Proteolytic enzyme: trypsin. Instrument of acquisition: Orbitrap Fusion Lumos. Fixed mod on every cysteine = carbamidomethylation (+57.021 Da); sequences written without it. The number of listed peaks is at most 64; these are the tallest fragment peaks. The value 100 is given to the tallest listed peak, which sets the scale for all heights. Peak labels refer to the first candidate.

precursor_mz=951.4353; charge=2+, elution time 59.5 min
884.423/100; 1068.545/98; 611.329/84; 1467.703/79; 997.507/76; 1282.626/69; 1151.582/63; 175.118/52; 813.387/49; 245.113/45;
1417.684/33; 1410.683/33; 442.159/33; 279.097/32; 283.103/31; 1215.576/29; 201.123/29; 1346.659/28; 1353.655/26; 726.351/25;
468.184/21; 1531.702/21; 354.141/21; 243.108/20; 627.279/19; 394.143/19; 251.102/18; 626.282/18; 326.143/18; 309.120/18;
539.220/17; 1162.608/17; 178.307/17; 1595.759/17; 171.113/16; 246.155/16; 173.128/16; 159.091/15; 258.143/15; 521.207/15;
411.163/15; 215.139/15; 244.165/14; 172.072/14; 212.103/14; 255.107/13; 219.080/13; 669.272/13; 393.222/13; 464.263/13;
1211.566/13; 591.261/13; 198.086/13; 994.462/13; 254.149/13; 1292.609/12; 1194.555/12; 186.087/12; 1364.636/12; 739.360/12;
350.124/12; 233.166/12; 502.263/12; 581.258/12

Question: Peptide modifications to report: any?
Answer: Yes: oxidation on M10.

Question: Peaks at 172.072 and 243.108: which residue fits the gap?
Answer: Difference 71.036, in line with alanine (A) (residue mass 71.037).

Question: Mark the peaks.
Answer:
* 175.118 = y1 +R
* 246.155 = y2 +A
* 393.222 = y3 +F
* 464.263 = y4 +A
* 611.329 = y5 +F
* 726.351 = y6 +D
* 813.387 = y7 +S
* 884.423 = y8 +A
* 997.507 = y9 +L
* 1068.545 = y10 +A
* 1215.576 = y11 +M(+15.99)
* 1531.702 = y15
* 172.072 = b2 +GN
* 243.108 = b3 +A
* 1151.582 = y11-CH4SO
* 1282.626 = y12-CH4SO
* 1353.655 = y13-CH4SO
* 1410.683 = y14-CH4SO
* 1467.703 = y15-CH4SO
* 1595.759 = y17-CH4SO
* 283.103 = b4-NH3
* 354.141 = b5-NH3
* 411.163 = b6-NH3
* 468.184 = b7-NH3
* 539.220 = b8-NH3
* 669.272 = b9-H2O
* 186.087 = internal NA
* 219.080 = internal M(+15.99)A

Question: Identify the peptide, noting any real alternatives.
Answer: {"GNAGAGGAMM(+15.99)ALASDFAFAR": 0.98}

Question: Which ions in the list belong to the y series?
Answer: y1, y2, y3, y4, y5, y6, y7, y8, y9, y10, y11 and y15.

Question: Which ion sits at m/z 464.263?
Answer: m/z 464.263 = y4; the last 4 residues (AFAR), charge 1+.

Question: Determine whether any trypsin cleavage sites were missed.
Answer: None.